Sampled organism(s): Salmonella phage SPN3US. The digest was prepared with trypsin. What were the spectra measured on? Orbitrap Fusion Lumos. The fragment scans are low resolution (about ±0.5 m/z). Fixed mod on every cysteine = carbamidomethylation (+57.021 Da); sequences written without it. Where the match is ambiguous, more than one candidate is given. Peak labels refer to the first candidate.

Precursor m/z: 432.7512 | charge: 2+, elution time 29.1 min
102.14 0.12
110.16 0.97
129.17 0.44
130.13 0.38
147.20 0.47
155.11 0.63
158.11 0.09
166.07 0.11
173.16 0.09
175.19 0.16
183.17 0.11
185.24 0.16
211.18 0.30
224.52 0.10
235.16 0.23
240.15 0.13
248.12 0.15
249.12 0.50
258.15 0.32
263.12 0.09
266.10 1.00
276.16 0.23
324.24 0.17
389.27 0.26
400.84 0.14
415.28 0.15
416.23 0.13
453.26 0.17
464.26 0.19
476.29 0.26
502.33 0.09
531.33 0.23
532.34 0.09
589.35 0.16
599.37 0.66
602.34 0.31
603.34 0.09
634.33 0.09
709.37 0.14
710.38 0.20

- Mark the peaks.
  147.20 -> y1 +K | 276.16 -> y2 +E | 389.27 -> y3 +L | 502.33 -> y4 +L | 599.37 -> y5 +P | 266.10 -> b2 +HQ | 476.29 -> b4 +PL | 589.35 -> b5 +L | 129.17 -> y1-H2O | 258.15 -> y2-H2O | 710.38 -> y6-NH3 | 248.12 -> b2-H2O | 249.12 -> b2-NH3

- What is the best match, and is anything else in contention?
  HQPLLEK - 99%